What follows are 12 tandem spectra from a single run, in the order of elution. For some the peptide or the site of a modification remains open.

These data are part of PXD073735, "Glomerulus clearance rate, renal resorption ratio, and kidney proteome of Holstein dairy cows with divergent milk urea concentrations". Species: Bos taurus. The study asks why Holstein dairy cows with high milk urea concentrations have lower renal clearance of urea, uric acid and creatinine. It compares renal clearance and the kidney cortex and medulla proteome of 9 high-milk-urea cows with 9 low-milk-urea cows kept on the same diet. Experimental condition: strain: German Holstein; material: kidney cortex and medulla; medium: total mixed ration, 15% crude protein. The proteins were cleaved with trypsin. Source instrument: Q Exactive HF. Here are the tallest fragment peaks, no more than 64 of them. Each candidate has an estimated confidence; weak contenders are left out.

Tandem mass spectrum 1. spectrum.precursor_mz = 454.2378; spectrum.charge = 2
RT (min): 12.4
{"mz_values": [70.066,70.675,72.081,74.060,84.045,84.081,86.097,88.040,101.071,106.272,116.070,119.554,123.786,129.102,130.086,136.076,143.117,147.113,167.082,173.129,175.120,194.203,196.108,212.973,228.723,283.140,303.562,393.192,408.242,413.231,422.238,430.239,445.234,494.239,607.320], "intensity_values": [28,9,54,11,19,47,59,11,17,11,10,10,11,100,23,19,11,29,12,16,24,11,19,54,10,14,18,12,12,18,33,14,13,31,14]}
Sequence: unassigned

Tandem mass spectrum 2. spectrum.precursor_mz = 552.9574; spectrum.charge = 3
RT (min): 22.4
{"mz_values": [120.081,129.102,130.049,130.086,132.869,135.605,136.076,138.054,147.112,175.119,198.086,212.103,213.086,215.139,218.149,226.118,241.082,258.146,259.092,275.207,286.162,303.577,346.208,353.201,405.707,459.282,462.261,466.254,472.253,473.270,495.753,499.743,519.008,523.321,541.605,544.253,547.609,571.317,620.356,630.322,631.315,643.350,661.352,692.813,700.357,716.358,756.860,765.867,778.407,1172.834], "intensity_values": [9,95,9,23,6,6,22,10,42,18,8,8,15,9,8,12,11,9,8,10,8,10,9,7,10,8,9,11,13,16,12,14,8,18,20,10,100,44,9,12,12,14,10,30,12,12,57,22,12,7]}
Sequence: SDKANVTLQEPQGAAK
Confidence in the match: good
Modified residues: none; Share of listed intensity explained: 30%; Source protein: Brain enriched myelin associated protein 1 (BCAS1, A0A3Q1LQB6); Organism: Bos taurus
Fragment ions: 129.102: y1-H2O, 130.086: y1-NH3, 147.112: y1, 218.149: y2, 286.162: y6 2+, 346.208: y4, 405.707: y8-H2O 2+, 571.317: y6, 700.357: y7, 716.358: b7

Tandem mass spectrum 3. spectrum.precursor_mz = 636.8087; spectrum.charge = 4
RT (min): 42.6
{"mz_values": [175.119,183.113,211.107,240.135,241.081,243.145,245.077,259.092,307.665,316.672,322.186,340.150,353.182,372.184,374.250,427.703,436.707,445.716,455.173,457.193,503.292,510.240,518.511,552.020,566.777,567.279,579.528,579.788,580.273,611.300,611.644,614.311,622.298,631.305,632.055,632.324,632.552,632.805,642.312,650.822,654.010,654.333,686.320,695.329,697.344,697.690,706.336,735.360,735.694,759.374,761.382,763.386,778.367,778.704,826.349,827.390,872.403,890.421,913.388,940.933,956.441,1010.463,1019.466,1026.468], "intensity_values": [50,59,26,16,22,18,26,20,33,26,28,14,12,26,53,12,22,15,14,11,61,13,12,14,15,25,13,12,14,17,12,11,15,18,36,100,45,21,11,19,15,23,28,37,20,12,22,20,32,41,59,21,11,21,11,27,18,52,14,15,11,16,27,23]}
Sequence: no reliable match

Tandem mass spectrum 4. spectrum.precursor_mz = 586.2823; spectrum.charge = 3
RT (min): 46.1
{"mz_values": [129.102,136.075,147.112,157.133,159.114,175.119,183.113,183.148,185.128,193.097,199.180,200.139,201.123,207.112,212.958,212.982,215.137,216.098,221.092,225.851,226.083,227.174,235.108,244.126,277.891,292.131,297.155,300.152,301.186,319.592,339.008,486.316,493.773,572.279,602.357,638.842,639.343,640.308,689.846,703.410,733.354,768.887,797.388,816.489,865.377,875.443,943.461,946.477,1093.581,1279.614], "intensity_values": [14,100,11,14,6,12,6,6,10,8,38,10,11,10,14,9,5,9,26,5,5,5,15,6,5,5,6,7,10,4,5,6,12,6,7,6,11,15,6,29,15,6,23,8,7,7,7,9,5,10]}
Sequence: no peptide assigned

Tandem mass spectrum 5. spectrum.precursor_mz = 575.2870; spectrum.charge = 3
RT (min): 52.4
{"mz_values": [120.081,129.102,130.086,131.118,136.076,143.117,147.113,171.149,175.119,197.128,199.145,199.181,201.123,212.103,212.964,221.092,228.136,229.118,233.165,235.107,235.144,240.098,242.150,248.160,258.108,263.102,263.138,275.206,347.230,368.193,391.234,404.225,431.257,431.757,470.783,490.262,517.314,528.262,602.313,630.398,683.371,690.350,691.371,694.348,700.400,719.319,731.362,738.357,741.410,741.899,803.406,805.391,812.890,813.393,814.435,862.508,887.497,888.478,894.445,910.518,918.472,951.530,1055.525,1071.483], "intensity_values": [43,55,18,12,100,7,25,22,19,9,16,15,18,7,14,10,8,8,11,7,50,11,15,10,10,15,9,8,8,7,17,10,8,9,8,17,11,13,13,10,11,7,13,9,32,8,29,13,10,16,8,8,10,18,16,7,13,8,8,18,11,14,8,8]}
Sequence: unidentified

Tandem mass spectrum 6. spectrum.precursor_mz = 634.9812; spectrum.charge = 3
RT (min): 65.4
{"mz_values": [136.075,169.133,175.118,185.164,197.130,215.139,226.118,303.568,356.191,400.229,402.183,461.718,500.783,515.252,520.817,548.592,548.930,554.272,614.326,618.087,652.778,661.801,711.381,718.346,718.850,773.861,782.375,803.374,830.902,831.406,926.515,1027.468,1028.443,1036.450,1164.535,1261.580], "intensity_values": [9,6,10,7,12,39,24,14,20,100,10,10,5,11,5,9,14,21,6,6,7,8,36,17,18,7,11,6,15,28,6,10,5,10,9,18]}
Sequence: unknown

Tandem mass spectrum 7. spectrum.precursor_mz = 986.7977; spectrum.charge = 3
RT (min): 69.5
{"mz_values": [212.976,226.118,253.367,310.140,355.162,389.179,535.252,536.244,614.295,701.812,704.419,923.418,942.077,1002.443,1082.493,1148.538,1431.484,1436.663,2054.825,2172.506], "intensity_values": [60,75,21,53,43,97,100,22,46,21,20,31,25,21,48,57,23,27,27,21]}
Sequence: unidentified

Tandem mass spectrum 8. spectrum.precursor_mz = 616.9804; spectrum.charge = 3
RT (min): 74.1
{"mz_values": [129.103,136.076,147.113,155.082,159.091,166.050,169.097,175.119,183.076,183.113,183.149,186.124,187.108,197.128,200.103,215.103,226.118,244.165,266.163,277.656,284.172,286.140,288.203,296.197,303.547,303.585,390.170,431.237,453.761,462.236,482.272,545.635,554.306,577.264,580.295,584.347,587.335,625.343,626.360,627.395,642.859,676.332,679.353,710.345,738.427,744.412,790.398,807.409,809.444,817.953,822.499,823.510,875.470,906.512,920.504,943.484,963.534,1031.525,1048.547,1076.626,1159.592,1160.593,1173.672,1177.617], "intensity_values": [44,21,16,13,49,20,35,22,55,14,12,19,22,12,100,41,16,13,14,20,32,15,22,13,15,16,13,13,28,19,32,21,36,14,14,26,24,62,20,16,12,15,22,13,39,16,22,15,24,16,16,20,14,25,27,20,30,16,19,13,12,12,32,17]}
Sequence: none found

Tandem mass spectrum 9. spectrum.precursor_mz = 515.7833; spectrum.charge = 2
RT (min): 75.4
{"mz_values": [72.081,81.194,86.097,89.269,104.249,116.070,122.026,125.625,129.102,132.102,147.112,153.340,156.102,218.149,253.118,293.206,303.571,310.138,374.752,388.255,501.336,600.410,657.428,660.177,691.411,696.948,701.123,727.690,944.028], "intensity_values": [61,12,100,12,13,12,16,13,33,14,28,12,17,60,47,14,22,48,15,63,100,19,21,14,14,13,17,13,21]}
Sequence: none found

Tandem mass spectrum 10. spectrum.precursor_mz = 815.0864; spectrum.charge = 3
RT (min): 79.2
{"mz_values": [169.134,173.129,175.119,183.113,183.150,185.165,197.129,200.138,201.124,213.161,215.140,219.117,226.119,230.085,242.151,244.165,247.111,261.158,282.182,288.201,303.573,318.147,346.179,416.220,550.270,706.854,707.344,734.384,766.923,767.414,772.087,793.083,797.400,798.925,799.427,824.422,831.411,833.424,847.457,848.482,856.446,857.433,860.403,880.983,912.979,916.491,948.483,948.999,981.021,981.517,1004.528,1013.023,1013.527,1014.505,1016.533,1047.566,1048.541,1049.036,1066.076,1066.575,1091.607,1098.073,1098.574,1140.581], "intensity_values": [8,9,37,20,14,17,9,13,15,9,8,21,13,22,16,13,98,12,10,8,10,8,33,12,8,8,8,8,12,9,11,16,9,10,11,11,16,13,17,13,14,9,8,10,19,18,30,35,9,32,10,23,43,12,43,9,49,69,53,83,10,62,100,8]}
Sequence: unknown

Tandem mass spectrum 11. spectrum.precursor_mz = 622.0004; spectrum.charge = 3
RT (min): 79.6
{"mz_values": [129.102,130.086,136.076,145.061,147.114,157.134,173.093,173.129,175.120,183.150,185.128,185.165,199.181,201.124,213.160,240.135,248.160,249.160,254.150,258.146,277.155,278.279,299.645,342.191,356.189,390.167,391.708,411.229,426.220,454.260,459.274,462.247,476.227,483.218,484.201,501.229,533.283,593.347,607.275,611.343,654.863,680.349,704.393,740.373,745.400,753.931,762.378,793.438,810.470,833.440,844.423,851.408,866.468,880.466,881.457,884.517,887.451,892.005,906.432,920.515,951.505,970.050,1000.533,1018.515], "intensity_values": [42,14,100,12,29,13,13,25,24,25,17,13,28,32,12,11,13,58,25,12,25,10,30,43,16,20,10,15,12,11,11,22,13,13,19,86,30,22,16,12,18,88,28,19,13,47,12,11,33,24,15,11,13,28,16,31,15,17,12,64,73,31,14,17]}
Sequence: none found

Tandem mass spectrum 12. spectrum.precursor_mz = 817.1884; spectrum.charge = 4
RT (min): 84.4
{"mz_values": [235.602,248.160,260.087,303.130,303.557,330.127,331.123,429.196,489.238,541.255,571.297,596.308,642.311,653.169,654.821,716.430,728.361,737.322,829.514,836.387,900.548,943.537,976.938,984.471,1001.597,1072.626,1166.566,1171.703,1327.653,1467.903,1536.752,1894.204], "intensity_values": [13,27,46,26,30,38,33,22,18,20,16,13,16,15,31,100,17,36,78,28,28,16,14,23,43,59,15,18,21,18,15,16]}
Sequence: not identified